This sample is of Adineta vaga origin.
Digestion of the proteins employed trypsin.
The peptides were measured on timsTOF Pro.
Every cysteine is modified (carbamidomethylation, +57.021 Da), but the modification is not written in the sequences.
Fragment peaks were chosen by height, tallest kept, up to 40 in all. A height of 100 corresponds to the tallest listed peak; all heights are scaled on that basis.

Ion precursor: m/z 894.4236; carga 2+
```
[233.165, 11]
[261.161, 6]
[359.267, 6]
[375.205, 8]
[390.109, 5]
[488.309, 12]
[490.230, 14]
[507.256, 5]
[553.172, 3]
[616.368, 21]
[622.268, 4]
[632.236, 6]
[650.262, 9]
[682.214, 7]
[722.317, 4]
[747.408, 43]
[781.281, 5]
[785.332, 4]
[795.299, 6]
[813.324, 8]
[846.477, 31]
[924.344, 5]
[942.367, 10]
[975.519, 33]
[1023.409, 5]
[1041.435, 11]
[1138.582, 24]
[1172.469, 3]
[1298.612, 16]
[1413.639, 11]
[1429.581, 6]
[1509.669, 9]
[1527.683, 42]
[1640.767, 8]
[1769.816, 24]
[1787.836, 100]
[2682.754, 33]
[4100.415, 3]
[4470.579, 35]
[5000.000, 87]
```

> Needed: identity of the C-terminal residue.
K = lysine.

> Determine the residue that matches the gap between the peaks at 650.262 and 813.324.
That is a gap of 163.062, so it matches tyrosine (Y) (residue mass 163.063).

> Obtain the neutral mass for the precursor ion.
From (m/z − 1.00728) × 2 we get 1786.833 Da.

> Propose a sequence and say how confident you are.
FINDCYEVMQELVK
Est. probability: 99%

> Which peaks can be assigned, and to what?
1787.836: precursor
747.408: y6
1527.683: y12
975.519: y8
846.477: y7
1138.582: y9
616.368: y5
1298.612: y10
490.230: b4
488.309: y4
1413.639: y11
1041.435: b8
233.165: a2
942.367: b7
650.262: b5
1509.669: y12-H2O
1640.767: y13
813.324: b6
375.205: b3
261.161: b2
1429.581: b11
359.267: y3
390.109: int NDC
785.332: a6
622.268: a5
1172.469: b9
553.172: int NDCY

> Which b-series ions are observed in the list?
b2, b3, b4, b5, b6, b7, b8, b9 and b11.

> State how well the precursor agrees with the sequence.
With a calculated m/z of 894.4208, the error comes to +3.2 ppm.